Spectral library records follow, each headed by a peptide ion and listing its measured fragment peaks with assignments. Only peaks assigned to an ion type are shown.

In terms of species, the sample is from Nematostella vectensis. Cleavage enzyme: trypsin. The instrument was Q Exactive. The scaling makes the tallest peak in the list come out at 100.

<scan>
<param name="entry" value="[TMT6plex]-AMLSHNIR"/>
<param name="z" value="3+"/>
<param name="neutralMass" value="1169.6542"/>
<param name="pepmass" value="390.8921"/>
<peaks>
  <peak mz="104.053" intensity="11" annotation="immonium M"/>
  <peak mz="110.071" intensity="100" annotation="immonium H"/>
  <peak mz="111.073" intensity="5" annotation="immonium H iso1"/>
  <peak mz="112.087" intensity="4" annotation="immonium R-NH3"/>
  <peak mz="158.092" intensity="4" annotation="y1-NH3+"/>
  <peak mz="175.118" intensity="27" annotation="y1+"/>
  <peak mz="197.103" intensity="3" annotation="int SH-CO"/>
  <peak mz="200.139" intensity="9" annotation="int NI-CO"/>
  <peak mz="207.087" intensity="3" annotation="int SH-H2O"/>
  <peak mz="225.097" intensity="7" annotation="int SH"/>
  <peak mz="228.134" intensity="4" annotation="int NI"/>
  <peak mz="230.169" intensity="18" annotation="tag ion"/>
  <peak mz="252.108" intensity="5" annotation="int HN"/>
  <peak mz="273.211" intensity="6" annotation="a1+"/>
  <peak mz="288.202" intensity="10" annotation="y2+"/>
  <peak mz="301.206" intensity="38" annotation="b1+"/>
  <peak mz="339.140" intensity="3" annotation="int SHN"/>
  <peak mz="385.217" intensity="12" annotation="b5++"/>
  <peak mz="402.245" intensity="38" annotation="y3+"/>
  <peak mz="404.251" intensity="12" annotation="a2+"/>
  <peak mz="432.246" intensity="57" annotation="b2+"/>
  <peak mz="452.223" intensity="2" annotation="int LSHN"/>
  <peak mz="517.335" intensity="7" annotation="a3+"/>
  <peak mz="522.276" intensity="3" annotation="y4-NH3+"/>
  <peak mz="539.303" intensity="38" annotation="y4+"/>
  <peak mz="545.330" intensity="25" annotation="b3+"/>
  <peak mz="604.366" intensity="5" annotation="a4+"/>
  <peak mz="608.324" intensity="7" annotation="y5-H2O+"/>
  <peak mz="614.351" intensity="8" annotation="b4-H2O+"/>
  <peak mz="626.334" intensity="21" annotation="y5+"/>
  <peak mz="632.361" intensity="16" annotation="b4+"/>
  <peak mz="739.417" intensity="4" annotation="y6+"/>
  <peak mz="883.464" intensity="2" annotation="b6+"/>
</peaks>
</scan>
ID confidence: 0.99

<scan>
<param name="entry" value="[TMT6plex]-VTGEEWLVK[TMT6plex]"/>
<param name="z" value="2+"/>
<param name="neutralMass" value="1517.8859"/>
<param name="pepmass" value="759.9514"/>
<peaks>
  <peak mz="159.091" intensity="7" annotation="immonium W"/>
  <peak mz="230.169" intensity="100" annotation="tag ion"/>
  <peak mz="288.118" intensity="2" annotation="int TGE"/>
  <peak mz="301.242" intensity="34" annotation="a1+"/>
  <peak mz="329.237" intensity="44" annotation="b1+"/>
  <peak mz="376.274" intensity="65" annotation="y1+"/>
  <peak mz="402.290" intensity="2" annotation="a2+"/>
  <peak mz="417.160" intensity="3" annotation="int TGEE"/>
  <peak mz="430.284" intensity="14" annotation="b2+"/>
  <peak mz="475.342" intensity="33" annotation="y2+"/>
  <peak mz="487.306" intensity="6" annotation="b3+"/>
  <peak mz="588.355" intensity="6" annotation="a4+"/>
  <peak mz="588.425" intensity="21" annotation="y3+"/>
  <peak mz="616.348" intensity="20" annotation="b4+"/>
  <peak mz="717.394" intensity="7" annotation="a5+"/>
  <peak mz="745.390" intensity="37" annotation="b5+"/>
  <peak mz="774.503" intensity="21" annotation="y4+"/>
  <peak mz="885.535" intensity="2" annotation="y5-H2O+"/>
  <peak mz="903.472" intensity="8" annotation="a6+"/>
  <peak mz="903.549" intensity="11" annotation="y5+"/>
  <peak mz="931.469" intensity="32" annotation="b6+"/>
  <peak mz="1016.557" intensity="4" annotation="a7+"/>
  <peak mz="1044.552" intensity="32" annotation="b7+"/>
  <peak mz="1089.611" intensity="13" annotation="y7+"/>
  <peak mz="1115.626" intensity="2" annotation="a8+"/>
  <peak mz="1143.620" intensity="20" annotation="b8+"/>
  <peak mz="1172.647" intensity="2" annotation="y8-H2O+"/>
  <peak mz="1190.657" intensity="28" annotation="y8+"/>
</peaks>
</scan>
ID confidence: 0.99